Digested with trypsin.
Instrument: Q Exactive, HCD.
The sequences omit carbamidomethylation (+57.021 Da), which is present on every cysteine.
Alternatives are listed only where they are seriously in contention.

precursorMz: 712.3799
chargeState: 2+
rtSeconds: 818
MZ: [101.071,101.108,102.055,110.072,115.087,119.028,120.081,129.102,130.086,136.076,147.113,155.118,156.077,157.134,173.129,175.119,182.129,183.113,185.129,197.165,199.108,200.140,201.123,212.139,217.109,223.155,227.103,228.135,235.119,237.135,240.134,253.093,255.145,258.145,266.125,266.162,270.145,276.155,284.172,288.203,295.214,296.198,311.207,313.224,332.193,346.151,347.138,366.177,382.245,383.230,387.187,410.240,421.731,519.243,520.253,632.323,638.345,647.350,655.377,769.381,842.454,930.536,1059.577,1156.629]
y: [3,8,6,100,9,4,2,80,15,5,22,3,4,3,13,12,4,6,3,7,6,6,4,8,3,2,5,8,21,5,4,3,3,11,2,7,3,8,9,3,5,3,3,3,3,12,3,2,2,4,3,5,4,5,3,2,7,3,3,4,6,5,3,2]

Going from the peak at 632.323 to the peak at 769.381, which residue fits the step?
The gap equals 137.058 and corresponds to histidine (H), which has a residue mass of 137.059.

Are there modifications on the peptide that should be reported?
No, there is none to report.

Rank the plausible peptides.
KALNIDHLNEEK - 99%

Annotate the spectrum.
  147.113 y1
  276.155 y2
  519.243 y4
  632.323 y5
  769.381 y6
  200.140 b2
  313.224 b3
  655.377 b6
  129.102 y1-18
  130.086 y1-17
  258.145 y2-18
  387.187 y3-18
  182.129 b2-18
  183.113 b2-17
  295.214 b3-18
  296.198 b3-17
  410.240 b4-17
  638.345 b6-17
  101.108 a1
  157.134 internal-AL-28
  185.129 internal-AL
  228.135 internal-LN
  253.093 internal-DH
  366.177 internal-IDH
  102.055 imm E
  110.072 imm H

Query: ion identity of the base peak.
At m/z 110.072: imm H, corresponding to the immonium ion of histidine.